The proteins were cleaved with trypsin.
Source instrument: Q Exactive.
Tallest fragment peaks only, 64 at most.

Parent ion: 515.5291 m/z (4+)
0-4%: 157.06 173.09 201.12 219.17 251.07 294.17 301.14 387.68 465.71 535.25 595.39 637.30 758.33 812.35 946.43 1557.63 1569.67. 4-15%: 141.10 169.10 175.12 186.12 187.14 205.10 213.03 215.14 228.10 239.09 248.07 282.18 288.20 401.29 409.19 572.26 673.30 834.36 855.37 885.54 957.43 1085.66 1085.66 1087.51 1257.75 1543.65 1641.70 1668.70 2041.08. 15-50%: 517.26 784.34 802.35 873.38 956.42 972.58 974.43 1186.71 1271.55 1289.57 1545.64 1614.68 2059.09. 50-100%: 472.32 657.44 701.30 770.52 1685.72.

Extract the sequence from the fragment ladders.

From precursor m/z 515.5291 and charge 4+, the neutral mass comes to 2058.087 Da.

Beginning at water plus a proton (19.018), read the y ions from the C-terminus:
y1 175.12: +156.10 = R
y2 288.20: +113.08 = L/I
y3 401.29: +113.09 = L/I
y4 472.32: +71.03 = A
y5 657.44: +185.12 = K(+57.02)
y6 770.52: +113.08 = L/I
y7 885.54: +115.02 = D
y8 972.58: +87.04 = S
y9 1085.66: +113.08 = L/I
y10 1186.71: +101.05 = T
y11 1257.75: +71.04 = A
Gap from the last y ion to MH+: 801.34 = an unassigned stretch

The b series is read from the N-terminus and starts from a proton (1.007):
b2 294.17: +293.16 = a mass that would fit H + R
b3 409.19: +115.02 = D
b4 572.26: +163.07 = Y
b5 701.30: +129.04 = E
b6 802.35: +101.05 = T
b7 873.38: +71.03 = A
b8 974.43: +101.05 = T
b9 1087.51: +113.08 = L/I
b11 1289.57: +202.06 = a mass that would fit A + M, or D + S

Sequence with mass gaps: [293.16 Da]DYETATLSDLK[Carbamidomethyl]ALLR. Read L as L or I.

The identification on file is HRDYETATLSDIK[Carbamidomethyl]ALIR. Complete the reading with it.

293.16 = HR (calculated 293.160)
Peptide mass: 2058.086 Da (calculated).

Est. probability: 90%
Assigned peaks: 175.12 (y1) | 288.20 (y2) | 401.29 (y3) | 472.32 (y4) | 657.44 (y5) | 770.52 (y6) | 885.54 (y7) | 972.58 (y8) | 1085.66 (y9) | 1186.71 (y10) | 1257.75 (y11) | 294.17 (b2) | 409.19 (b3) | 205.10 (b3++) | 572.26 (b4) | 701.30 (b5) | 802.35 (b6) | 873.38 (b7) | 974.43 (b8) | 1087.51 (b9) | 1289.57 (b11) | 784.34 (b6-H2O) | 855.37 (b7-H2O) | 956.42 (b8-H2O) | 535.25 (b9-H2O++) | 673.30 (a5) | 946.43 (a8) | 2059.09 (precursor) | 173.09 (int TA) | 187.14 (int TL-CO) | 201.12 (int LS) | 215.14 (int TL)